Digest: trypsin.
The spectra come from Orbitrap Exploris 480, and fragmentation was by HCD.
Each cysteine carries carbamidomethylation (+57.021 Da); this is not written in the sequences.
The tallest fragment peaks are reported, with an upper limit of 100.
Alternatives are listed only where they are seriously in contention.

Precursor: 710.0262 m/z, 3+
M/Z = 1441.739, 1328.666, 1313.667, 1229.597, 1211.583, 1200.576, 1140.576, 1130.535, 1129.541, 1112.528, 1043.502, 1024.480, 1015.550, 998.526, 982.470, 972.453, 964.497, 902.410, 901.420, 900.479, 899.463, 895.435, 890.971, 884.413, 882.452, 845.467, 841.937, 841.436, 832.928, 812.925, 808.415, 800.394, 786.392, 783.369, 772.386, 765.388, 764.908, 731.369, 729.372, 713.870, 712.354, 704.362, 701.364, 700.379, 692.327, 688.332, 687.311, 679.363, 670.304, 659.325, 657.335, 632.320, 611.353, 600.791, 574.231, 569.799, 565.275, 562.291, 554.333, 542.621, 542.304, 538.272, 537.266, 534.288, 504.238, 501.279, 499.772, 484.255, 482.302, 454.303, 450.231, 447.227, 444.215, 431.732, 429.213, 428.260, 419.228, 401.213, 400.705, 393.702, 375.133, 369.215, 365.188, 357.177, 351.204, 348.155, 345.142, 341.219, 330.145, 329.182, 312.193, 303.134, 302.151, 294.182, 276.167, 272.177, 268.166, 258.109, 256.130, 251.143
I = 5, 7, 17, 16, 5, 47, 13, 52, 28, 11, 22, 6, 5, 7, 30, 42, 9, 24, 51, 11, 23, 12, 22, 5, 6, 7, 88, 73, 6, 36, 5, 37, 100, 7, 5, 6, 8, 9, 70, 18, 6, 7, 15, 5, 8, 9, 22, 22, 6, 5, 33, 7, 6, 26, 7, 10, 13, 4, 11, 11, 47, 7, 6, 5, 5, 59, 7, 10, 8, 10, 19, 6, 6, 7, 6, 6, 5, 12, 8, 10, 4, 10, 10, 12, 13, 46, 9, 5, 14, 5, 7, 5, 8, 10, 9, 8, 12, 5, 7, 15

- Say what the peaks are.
  251.14 = y4(2+), 258.11 = internal-AAD, 276.17 = y2, 329.18 = internal-VSAA, 345.14 = internal-SAAD, 357.18 = internal-DGAI, 365.19 = y6(2+), 375.13 = internal-QMD, 393.70 = y7(2+), 484.26 = y4-NH3, 501.28 = y4, 574.23 = b6, 632.32 = y5, 687.31 = b7, 712.35 = y6-NH3, 729.37 = y6, 783.37 = b8-NH3, 786.39 = y7, 800.39 = b8, 832.93 = y17-H2O(2+), 841.94 = y17(2+), 882.45 = b9-NH3, 899.46 = b9, 901.42 = y8, 972.45 = y9, 998.53 = b10, 1043.50 = y10, 1112.53 = y11-H2O, 1130.54 = y11, 1211.58 = y12-H2O, 1229.60 = y12, 1328.67 = y13, 1441.74 = y14

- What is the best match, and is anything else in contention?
  AQMDGAILVVSAADGPMPQTR [probable]